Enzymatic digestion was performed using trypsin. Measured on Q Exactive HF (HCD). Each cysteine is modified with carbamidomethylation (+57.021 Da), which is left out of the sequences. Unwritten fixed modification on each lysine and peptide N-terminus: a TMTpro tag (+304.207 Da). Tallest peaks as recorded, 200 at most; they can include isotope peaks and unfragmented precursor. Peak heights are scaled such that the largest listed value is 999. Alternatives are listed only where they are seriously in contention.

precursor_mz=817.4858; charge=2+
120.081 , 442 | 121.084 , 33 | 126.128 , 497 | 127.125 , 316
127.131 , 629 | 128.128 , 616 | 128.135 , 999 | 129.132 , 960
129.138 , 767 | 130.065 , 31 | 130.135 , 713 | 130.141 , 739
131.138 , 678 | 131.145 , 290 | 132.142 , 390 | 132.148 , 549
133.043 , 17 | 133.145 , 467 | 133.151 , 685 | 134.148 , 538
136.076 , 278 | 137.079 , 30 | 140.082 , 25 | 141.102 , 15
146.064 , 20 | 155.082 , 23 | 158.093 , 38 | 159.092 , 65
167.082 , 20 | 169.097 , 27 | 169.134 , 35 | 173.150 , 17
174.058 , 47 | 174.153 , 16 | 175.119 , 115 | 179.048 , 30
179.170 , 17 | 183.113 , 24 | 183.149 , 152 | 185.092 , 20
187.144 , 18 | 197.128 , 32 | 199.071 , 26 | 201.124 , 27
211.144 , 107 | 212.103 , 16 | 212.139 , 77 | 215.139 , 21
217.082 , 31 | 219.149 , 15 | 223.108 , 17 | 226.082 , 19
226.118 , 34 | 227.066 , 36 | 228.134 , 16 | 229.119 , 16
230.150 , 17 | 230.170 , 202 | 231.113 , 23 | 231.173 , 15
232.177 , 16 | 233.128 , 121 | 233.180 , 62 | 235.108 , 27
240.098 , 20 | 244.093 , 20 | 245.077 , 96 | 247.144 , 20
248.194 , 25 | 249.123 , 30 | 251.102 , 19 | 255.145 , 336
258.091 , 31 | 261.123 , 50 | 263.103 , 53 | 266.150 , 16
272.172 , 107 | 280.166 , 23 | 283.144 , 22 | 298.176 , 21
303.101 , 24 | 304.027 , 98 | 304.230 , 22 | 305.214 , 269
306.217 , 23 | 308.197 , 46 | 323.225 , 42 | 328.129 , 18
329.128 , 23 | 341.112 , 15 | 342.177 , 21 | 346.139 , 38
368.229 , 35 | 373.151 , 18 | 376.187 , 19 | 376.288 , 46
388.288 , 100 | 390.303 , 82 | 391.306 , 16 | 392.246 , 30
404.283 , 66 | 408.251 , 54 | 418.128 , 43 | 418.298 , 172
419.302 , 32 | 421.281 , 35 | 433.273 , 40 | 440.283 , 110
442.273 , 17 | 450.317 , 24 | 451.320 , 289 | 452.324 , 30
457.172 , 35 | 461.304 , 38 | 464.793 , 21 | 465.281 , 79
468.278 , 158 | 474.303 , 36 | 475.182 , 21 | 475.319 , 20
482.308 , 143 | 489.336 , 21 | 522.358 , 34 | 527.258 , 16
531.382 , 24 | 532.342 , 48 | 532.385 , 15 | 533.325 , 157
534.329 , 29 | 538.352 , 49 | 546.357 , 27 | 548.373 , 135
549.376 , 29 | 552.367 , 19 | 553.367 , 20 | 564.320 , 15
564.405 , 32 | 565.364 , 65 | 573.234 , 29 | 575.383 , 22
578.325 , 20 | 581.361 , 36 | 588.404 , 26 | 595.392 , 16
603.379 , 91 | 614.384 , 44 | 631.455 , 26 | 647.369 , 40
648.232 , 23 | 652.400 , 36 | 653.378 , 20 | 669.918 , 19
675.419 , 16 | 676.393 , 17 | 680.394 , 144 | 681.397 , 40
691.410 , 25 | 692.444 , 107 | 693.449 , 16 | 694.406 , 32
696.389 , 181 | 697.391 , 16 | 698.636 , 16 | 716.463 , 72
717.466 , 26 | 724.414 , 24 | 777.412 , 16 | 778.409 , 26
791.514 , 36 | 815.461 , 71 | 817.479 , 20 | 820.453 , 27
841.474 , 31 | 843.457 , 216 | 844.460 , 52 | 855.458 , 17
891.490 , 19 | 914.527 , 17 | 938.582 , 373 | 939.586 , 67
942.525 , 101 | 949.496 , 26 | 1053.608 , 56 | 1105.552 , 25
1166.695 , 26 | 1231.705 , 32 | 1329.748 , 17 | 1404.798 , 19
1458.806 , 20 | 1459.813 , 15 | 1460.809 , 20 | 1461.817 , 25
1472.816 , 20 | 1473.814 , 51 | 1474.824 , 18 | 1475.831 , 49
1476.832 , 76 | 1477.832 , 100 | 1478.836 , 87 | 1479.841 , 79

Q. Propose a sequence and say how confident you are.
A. YIDFVPIPLPR
Certainty: confident

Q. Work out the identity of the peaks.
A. 120.081 imm(F) | 121.084 imm(F) iso1 | 126.128 reporter ion | 127.125 reporter ion | 127.131 reporter ion | 128.128 reporter ion | 128.135 reporter ion | 129.132 reporter ion | 129.138 reporter ion | 130.135 reporter ion | 130.141 reporter ion | 131.138 reporter ion | 131.145 reporter ion | 132.142 reporter ion | 132.148 reporter ion | 133.145 reporter ion | 133.151 reporter ion | 134.148 reporter ion | 136.076 imm(Y) | 137.079 imm(Y) iso1 | 158.093 y1-17 | 175.119 y1 | 255.145 y2-17 | 272.172 y2 | 305.214 cleaved tag | 306.217 cleaved tag iso1 | 308.197 internal-PIP | 368.229 y3-17 | 376.187 internal-IDF | 421.281 internal-PIPL | 440.283 a1 | 465.281 y4-17 | 468.278 b1 | 482.308 y4 | 553.367 a2 | 581.361 b2 | 595.392 y5 | 675.419 y6-17 | 692.444 y6 | 693.449 y6 iso1 | 696.389 b3 | 697.391 b3 iso1 | 791.514 y7 | 815.461 a4 | 843.457 b4 | 844.460 b4 iso1 | 914.527 a5 | 938.582 y8 | 939.586 y8 iso1 | 942.525 b5 | 1053.608 y9 | 1166.695 y10 | 1231.705 b8-18

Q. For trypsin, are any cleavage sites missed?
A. None.

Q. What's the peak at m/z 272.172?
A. Ion: y2. m/z: 272.172. Corresponds to the last 2 residues (PR), charge 1+.